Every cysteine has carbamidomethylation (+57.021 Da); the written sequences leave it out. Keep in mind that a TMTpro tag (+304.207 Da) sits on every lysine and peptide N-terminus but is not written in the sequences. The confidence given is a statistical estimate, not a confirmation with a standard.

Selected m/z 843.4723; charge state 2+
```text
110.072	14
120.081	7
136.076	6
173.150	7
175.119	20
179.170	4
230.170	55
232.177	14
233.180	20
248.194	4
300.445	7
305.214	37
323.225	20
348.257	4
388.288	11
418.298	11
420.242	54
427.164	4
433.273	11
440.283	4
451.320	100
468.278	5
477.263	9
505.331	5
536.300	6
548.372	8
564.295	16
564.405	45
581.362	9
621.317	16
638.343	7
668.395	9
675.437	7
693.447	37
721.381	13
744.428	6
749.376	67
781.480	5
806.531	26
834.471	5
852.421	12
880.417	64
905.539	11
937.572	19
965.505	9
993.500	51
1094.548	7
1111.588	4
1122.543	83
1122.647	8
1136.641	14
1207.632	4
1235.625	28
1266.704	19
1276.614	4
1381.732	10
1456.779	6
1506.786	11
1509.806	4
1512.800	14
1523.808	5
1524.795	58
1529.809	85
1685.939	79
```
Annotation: 305.214 [cleaved tag] | 420.242 [b1+] | 451.320 [y1+] | 477.263 [b2+] | 536.300 [a3+] | 564.295 [b3+] | 564.405 [y2+] | 621.317 [b4+] | 675.437 [y3-H2O+] | 693.447 [y3+] | 721.381 [a5+] | 749.376 [b5+] | 806.531 [y4+] | 834.471 [precursor-H2O++] | 852.421 [a6+] | 880.417 [b6+] | 937.572 [y5+] | 965.505 [a7+] | 993.500 [b7+] | 1094.548 [a8+] | 1122.543 [b8+] | 1122.647 [y7+] | 1207.632 [a9+] | 1235.625 [b9+] | 1266.704 [y9+] | 1685.939 [precursor+]
ID: DGSGQMLEIK
Assignment confidence: near certain
Calculated monoisotopic mass: 1684.9315 Da
Precursor mass error: -0.9 ppm
Share of listed intensity explained: 62%
Neutral mass: 1684.930 Da
Order taken from the database: none

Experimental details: Taxon: Homo sapiens. Cleaved with trypsin. Which instrument? Q Exactive HF-X. These are deconvoluted peaks, so an ion of higher charge, the precursor included, can appear at its 1+ m/z.